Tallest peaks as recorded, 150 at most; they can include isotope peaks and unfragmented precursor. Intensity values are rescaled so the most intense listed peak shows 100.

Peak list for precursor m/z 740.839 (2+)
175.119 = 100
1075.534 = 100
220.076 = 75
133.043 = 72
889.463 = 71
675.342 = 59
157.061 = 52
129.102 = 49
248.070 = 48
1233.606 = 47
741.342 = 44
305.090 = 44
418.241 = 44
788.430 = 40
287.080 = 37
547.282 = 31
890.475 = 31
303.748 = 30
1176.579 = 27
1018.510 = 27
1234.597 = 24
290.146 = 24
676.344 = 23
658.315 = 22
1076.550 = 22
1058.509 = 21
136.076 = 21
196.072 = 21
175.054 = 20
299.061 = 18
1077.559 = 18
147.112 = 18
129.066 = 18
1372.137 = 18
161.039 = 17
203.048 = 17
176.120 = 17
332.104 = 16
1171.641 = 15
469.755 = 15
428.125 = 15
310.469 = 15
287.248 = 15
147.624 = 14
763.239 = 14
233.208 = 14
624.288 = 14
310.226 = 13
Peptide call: C(cam)SGTGETIQEKDR, probability 0.99
Molecular formula: C57H97N19O25S | Monoisotopic mass: 1479.6624 Da | Protein's organism: Drosophila melanogaster
Fragment assignments: {"133.043": "a1", "175.119": "y1", "220.076": "a2", "248.070": "b2", "287.080": "b3-H2O", "290.146": "y2", "305.090": "b3", "418.241": "y3", "547.282": "y4", "658.315": "y5-NH3", "675.342": "y5", "676.344": "y5 iso1", "788.430": "y6", "889.463": "y7", "1018.510": "y8", "1058.509": "y9-NH3", "1075.534": "y9", "1176.579": "y10", "1233.606": "y11"}

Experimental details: Species sampled: Drosophila melanogaster. The enzyme used for digestion was trypsin. Acquisition details: instrument Q Exactive, fragmentation HCD.